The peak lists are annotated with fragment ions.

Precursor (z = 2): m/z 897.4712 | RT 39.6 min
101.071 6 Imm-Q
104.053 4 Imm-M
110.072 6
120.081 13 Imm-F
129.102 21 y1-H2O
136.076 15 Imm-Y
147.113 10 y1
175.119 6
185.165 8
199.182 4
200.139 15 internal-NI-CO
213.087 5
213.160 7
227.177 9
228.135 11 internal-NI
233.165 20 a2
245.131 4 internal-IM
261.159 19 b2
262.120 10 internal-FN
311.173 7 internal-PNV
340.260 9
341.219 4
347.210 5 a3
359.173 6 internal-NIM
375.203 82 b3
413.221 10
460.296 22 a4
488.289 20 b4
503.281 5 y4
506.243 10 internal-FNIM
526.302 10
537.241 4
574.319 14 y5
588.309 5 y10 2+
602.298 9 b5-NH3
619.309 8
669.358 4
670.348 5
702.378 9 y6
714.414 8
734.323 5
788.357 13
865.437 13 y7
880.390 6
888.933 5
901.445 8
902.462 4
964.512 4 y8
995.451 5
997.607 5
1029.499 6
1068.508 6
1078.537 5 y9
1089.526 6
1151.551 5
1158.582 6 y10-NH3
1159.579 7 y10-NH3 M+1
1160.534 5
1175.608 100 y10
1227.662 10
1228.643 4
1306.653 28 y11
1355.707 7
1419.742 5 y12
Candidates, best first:
#1 LFNIMPNVYQADLQK | very strong
Modified residues: none; Formula: C82H128N20O23S; Theoretical neutral mass: 1792.9182 Da; Precursor error: +5.4 ppm; Backbone bonds with an ion: 11 of 14; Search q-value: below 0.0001; From protein: Efflux transporter, RND family, MFP subunit (Celly_1615, F0RA95); Protein's organism: Cellulophaga lytica; Precursor neutral mass: 1792.928 Da

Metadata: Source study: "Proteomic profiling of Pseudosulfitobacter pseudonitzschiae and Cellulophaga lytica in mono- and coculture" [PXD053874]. The study covers Cellulophaga lytica and Pseudosulfitobacter pseudonitzschiae. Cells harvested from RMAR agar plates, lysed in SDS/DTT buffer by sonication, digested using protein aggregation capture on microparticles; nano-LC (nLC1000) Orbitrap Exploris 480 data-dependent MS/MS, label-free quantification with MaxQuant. Recorded for this sample: material: cells from agar colonies; medium: RMAR agar (1.2% agar). Protease for the digest: trypsin. MS instrument: Orbitrap Exploris 480 | fragmentation: HCD.